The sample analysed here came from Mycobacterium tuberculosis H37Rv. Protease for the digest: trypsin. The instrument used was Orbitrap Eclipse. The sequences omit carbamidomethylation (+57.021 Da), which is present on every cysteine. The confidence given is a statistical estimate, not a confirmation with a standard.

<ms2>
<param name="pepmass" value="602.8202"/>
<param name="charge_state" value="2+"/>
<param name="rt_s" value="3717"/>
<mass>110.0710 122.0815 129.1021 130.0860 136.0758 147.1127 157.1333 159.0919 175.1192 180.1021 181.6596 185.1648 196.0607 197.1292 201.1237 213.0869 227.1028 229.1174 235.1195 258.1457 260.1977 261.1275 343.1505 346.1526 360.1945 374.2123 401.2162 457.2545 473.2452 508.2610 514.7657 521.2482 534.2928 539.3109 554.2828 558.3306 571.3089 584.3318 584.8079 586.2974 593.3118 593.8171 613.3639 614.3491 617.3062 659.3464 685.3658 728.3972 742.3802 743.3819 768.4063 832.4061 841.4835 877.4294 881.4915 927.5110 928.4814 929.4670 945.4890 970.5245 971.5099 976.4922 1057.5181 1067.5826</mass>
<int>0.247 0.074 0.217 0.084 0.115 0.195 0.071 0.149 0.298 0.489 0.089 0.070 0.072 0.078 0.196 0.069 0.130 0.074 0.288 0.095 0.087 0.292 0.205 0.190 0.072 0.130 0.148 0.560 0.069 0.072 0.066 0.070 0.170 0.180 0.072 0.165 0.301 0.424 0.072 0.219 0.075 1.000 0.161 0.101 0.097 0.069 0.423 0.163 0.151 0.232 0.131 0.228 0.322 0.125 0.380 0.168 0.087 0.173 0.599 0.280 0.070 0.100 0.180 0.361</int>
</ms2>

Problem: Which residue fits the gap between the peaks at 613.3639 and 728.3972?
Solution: A difference of 115.0333 is observed; it matches aspartate (D), residue mass 115.0269.

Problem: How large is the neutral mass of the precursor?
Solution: Subtract 1.00728 from the m/z and multiply the result by 2: 1203.626 Da.

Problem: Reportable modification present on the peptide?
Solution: No, nothing to report.

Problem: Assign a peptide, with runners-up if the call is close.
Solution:
1. HPELDVIPER [almost certain, 99%]

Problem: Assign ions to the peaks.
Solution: 110.07 [immonium H]; 175.12 [y1]; 235.12 [b2]; 346.15 [b3-H2O]; 401.22 [y3]; 534.29 [y9²⁺]; 554.28 [int. PELDV]; 593.82 [precursor-H2O²⁺]; 613.36 [y5]; 728.40 [y6]; 841.48 [y7]; 970.52 [y8]; 1067.58 [y9]
Another precursor seems to contribute: LM[Oxidation]LM[Oxidation]VEPGAGR [z=2] - 261.13 [b2]; 374.21 [b3]; 457.25 [y5]; 521.25 [b4]; 586.30 [y6]; 685.37 [y7]; 832.41 [y8]; 945.49 [y9]